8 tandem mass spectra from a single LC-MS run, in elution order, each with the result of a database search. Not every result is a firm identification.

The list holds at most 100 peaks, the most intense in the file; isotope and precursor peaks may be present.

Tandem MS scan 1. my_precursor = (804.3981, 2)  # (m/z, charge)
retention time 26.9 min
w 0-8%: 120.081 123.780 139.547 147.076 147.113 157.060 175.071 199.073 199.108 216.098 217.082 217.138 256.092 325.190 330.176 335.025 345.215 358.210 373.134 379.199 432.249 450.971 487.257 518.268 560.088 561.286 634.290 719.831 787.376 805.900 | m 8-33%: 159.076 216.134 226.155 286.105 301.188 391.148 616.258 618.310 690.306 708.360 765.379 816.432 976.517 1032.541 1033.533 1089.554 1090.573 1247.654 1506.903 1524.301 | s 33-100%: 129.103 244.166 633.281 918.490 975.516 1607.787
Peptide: SSESKNPLFE[+57.0215]STPK
Match probability: 70%
Not ruled out: another sequence or form 30%
Marked peaks: 1607.787 -> parent, 975.516 -> y8, 244.166 -> y2, 129.103 -> y1-H2O, 633.281 -> b6, 1089.554 -> y9, 216.134 -> internal SK, 708.360 -> y12-H2O(2+), 765.379 -> y6, 616.258 -> b6-NH3, 618.310 -> y5, 391.148 -> b4, 286.105 -> b3-H2O, 226.155 -> y2-H2O, 976.517 -> y8+i, 147.113 -> y1, 345.215 -> y3, 432.249 -> y4, 325.190 -> internal NPL, 373.134 -> b4-H2O, 330.176 -> internal SKN, 175.071 -> b2, 358.210 -> internal PLF, 217.082 -> internal SE, 157.060 -> b2-H2O, 120.081 -> immonium F, 199.108 -> internal TP, 199.073 -> internal SE-H2O, 147.076 -> a2, 217.138 -> internal SK+i, 634.290 -> b6+i

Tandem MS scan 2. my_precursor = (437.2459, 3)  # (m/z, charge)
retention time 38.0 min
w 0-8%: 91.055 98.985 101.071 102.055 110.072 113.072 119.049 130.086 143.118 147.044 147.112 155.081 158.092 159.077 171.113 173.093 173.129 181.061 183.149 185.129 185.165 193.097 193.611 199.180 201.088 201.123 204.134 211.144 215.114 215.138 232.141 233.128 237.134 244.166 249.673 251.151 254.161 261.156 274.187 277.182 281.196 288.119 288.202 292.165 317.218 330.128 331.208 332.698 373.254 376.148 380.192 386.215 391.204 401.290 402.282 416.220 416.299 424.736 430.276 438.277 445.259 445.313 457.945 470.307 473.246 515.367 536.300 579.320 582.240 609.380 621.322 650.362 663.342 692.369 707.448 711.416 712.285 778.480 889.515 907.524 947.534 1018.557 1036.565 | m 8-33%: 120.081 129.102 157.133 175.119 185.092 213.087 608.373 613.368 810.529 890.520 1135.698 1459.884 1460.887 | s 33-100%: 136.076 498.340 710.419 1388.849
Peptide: ISAEEAVYKLGK at M+2
Match probability: 99%
PTMs: none; Theoretical neutral mass: 1306.7133 Da
Marked peaks: 136.076 -> immonium Y, 129.102 -> y1-H2O, 608.373 -> y5, 890.520 -> y8-H2O+i, 147.112 -> y1, 778.480 -> y7, 102.055 -> immonium E, 707.448 -> y6, 173.129 -> a2, 907.524 -> y8, 204.134 -> y2, 130.086 -> y1-NH3, 317.218 -> y3, 201.123 -> b2, 1018.557 -> y9-H2O, 445.259 -> y8-H2O(2+), 445.313 -> y4, 889.515 -> y8-H2O, 1036.565 -> y9, 244.166 -> a3, 609.380 -> y5+i

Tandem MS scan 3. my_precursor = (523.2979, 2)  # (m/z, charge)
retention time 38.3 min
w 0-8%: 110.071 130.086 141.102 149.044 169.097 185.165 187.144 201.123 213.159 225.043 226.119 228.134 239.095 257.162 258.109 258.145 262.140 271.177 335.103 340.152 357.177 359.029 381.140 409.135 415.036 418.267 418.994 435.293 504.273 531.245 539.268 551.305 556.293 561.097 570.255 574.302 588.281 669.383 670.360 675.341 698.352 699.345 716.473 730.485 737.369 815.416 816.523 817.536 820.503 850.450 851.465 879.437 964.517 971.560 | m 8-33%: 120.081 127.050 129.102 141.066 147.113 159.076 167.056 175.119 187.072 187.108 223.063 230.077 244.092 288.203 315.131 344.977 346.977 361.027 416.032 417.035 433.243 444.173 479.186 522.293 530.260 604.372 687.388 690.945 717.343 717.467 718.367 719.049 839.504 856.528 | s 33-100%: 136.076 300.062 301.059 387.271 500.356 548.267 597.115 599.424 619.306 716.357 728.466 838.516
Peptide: ADQEVLVLR at M+3
Match probability: 90%
PTMs: none; Theoretical neutral mass: 1041.5819 Da
Marked peaks: 599.424 -> y5, 500.356 -> y4, 728.466 -> y6, 838.516 -> y7-H2O, 387.271 -> y3, 856.528 -> y7, 839.504 -> y7-NH3, 288.203 -> y2, 175.119 -> y1, 187.072 -> b2, 159.076 -> a2, 315.131 -> b3, 444.173 -> b4, 271.177 -> y2-NH3, 971.560 -> y8, 357.177 -> internal QEV

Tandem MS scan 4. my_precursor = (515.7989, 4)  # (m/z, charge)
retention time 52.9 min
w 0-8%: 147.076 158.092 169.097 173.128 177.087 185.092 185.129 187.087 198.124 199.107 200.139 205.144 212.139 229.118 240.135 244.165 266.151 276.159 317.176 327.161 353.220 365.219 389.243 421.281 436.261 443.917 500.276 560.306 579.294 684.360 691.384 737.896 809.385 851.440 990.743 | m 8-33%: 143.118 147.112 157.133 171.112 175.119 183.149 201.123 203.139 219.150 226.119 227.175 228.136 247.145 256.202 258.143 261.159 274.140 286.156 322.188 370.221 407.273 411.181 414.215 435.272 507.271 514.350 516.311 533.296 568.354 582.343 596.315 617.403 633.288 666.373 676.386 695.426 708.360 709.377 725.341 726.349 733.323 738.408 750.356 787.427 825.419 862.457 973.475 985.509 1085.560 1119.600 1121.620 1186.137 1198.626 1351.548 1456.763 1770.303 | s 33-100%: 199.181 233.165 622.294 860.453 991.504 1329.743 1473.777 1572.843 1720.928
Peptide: IIIFVGSPIKESEKELEK at M+1
Match probability: 99%
PTMs: none; Theoretical neutral mass: 2058.1613 Da
Marked peaks: 1572.843 -> y14, 1329.743 -> y11, 1473.777 -> y13, 199.181 -> a2, 860.453 -> y15(2+), 991.504 -> y8, 227.175 -> b2, 1119.600 -> y9, 1456.763 -> y13-NH3, 862.457 -> y7, 147.112 -> y1, 258.143 -> y2-H2O, 973.475 -> y8-H2O, 851.440 -> y15-H2O(2+), 560.306 -> y9(2+), 684.360 -> internal PIKESE, 389.243 -> y3, 443.917 -> y11(3+), 500.276 -> y4-H2O, 276.159 -> y2

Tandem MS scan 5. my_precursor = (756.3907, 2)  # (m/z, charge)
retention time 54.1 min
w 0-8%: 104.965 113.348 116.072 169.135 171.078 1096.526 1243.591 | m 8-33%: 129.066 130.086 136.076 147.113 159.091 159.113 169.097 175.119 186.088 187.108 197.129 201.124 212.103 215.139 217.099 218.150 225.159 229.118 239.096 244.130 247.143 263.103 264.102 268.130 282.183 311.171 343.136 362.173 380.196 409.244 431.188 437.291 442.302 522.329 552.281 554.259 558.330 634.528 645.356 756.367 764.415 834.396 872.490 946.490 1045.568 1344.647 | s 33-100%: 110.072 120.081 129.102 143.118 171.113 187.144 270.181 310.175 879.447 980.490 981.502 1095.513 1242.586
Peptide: AVVFDTN[+0.9840]GGQLVYK
Match probability: 98%
PTMs: deamidation on N7; Theoretical neutral mass: 1510.7668 Da; Precursor error: +0.1 ppm
Marked peaks: 171.113 -> b2, 129.102 -> y1-H2O, 120.081 -> immonium F, 143.118 -> a2, 1095.513 -> y10, 1242.586 -> y11, 980.490 -> y9, 879.447 -> y8, 270.181 -> b3, 310.175 -> y2, 136.076 -> immonium Y, 147.113 -> y1, 764.415 -> y7, 263.103 -> internal FD, 522.329 -> y4, 409.244 -> y3, 362.173 -> internal VFD, 247.143 -> internal VF, 130.086 -> y1-NH3, 186.088 -> internal GQ, 1243.591 -> y11+i, 1096.526 -> y10+i

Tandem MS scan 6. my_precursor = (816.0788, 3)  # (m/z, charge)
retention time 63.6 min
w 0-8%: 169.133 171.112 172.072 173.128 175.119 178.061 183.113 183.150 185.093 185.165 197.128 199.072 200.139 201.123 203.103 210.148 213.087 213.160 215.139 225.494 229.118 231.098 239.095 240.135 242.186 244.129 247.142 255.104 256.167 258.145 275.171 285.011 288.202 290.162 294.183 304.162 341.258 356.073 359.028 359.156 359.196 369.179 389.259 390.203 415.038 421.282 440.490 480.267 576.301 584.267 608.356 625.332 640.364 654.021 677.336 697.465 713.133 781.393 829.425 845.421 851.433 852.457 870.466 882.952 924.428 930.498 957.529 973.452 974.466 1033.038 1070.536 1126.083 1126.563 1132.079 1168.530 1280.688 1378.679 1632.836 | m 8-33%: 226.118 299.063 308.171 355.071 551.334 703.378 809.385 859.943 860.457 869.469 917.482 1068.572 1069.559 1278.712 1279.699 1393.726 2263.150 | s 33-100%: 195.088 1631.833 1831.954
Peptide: GHLGDTEVDKDPLAQFNKWFK at M+1
Match probability: 99%
PTMs: none; Theoretical neutral mass: 2444.2125 Da
Marked peaks: 195.088 -> b2, 1278.712 -> y10, 859.943 -> y14-NH3(2+), 308.171 -> b3, 1068.572 -> y8, 869.469 -> y6, 1393.726 -> y11, 809.385 -> b8, 924.428 -> b9, 1126.083 -> y19(2+), 781.393 -> a8, 852.457 -> y6-NH3, 584.267 -> b11(2+), 359.156 -> internal DKD, 294.183 -> y2, 608.356 -> y4, 480.267 -> y3, 290.162 -> b3-H2O, 870.466 -> y6+i

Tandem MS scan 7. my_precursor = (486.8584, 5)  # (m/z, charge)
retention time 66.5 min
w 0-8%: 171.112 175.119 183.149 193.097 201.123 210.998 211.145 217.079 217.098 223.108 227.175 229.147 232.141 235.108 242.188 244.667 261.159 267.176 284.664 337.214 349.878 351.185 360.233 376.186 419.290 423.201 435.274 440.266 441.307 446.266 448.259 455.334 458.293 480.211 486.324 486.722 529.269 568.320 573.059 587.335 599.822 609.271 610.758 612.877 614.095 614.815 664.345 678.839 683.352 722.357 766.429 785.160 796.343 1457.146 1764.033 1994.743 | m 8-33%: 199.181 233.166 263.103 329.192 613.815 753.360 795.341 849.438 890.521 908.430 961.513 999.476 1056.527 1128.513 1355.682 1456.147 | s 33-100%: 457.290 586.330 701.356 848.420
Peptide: VKGYIWGHDLGELLFDEPGRK at M+1
Match probability: 99%
PTMs: none; Theoretical neutral mass: 2428.2539 Da
Marked peaks: 848.420 -> y7, 457.290 -> y4, 701.356 -> y6, 586.330 -> y5, 1355.682 -> b12, 961.513 -> y8, 263.103 -> internal FD, 233.166 -> internal LF-CO, 613.815 -> b11(2+), 1056.527 -> b9, 199.181 -> internal LL-CO, 351.185 -> y6(2+), 284.664 -> y5-H2O(2+), 683.352 -> y6-H2O, 261.159 -> internal LF, 448.259 -> b4, 376.186 -> internal LFD, 568.320 -> y5-H2O, 267.176 -> b3-H2O, 227.175 -> internal LL, 360.233 -> y3, 440.266 -> y4-NH3, 235.108 -> internal FD-CO, 423.201 -> internal GHDL, 229.147 -> y4(2+), 211.145 -> b2-NH3, 171.112 -> internal LG, 587.335 -> y5+i, 458.293 -> y4+i

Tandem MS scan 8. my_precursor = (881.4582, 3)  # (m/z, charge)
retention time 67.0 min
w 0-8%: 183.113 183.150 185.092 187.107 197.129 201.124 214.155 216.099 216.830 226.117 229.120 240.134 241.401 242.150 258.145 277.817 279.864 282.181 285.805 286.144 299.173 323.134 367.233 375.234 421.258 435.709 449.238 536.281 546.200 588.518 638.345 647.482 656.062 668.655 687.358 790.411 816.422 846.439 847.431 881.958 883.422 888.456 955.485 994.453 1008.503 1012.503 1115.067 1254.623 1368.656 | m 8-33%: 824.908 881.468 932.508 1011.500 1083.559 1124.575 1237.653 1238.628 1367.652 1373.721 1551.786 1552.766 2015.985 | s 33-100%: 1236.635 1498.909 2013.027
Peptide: QLGLSQPAAIEGTHPQYNVVDVFR at M+3
Match probability: 60%
Not ruled out: QLGLSQ[+0.9840]PAAIEGTHPQYNVVDVFR at M+2 10%; another sequence or form 30%
A deamidated peptide is hard to tell from a heavier isotope of the unmodified one.
Marked peaks (top candidate): 2013.027 -> y18, 1236.635 -> y10, 1373.721 -> y11, 421.258 -> y3, 240.134 -> internal PAA, 687.358 -> y11(2+), 299.173 -> b3, 214.155 -> a2, 536.281 -> y4, 242.150 -> b2, 258.145 -> internal GLS

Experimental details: Sample source (organism): Candida albicans. Sample details: strain: T0; genotype: wild type; material: cells; medium: YPD; time: exponential phase (OD 1.0-1.5). The protein sample was treated with trypsin for digestion. Acquisition instrument: Q Exactive.